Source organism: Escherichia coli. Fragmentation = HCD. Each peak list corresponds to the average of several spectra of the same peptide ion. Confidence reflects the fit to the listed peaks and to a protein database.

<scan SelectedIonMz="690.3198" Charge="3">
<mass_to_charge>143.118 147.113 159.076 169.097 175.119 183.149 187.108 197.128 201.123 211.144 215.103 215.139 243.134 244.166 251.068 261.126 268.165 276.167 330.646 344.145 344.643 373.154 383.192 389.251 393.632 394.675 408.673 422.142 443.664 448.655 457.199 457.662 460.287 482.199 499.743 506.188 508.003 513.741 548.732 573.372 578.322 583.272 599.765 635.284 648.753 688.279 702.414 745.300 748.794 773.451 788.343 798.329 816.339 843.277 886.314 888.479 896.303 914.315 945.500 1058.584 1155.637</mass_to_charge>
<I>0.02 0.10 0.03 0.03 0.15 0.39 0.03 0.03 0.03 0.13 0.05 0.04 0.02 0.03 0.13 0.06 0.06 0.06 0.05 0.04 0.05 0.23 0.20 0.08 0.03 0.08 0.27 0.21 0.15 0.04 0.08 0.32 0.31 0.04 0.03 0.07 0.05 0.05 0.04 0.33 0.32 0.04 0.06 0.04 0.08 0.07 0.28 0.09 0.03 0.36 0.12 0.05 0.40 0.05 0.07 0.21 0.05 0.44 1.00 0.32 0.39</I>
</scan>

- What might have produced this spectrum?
  AGTHDS[Phospho]HGAPLGDAEIALTR [fairly high]; alternatively AGT[Phospho]HDSHGAPLGDAEIALTR [very low]
Same sequence; the site is what is uncertain.

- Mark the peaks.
  internal-GT at 159.076, internal-AP at 169.097, y1 at 175.119, internal-PL-CO at 183.149, internal-LT-H2O at 197.128, internal-PL at 211.144, internal-LT at 215.139, internal-EI at 243.134, internal-PLG at 268.165, y2 at 276.167, b7-H3PO4++ at 344.643, b8-H3PO4++ at 373.154, internal-PLGD at 383.192, y3 at 389.251, b7++ at 393.632, b9-H3PO4++ at 408.673, b8++ at 422.142, b9-H2O++ at 448.655, b10-H3PO4++ at 457.199, b9++ at 457.662, y4 at 460.287, b5 at 482.199, b10++ at 506.188, b11-H3PO4++ at 513.741, y5 at 573.372, y11++ at 578.322, internal-PLGDAE at 583.272, b13-H3PO4++ at 599.765, b14-H3PO4++ at 635.284, b13++ at 648.753, b7-H3PO4 at 688.279, y6 at 702.414, b8-H3PO4 at 745.300, b15++ at 748.794, y7 at 773.451, b9-H3PO4 at 816.339, b8 at 843.277, a9 at 886.314, y8 at 888.479, b9-H2O at 896.303, b9 at 914.315, y9 at 945.500, y10 at 1058.584, y11 at 1155.637

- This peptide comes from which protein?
  Transketolase 1 (tktA, P27302), residues 255 to 274.

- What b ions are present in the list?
  b5, b7, b8, b9, b10, b13 and b15.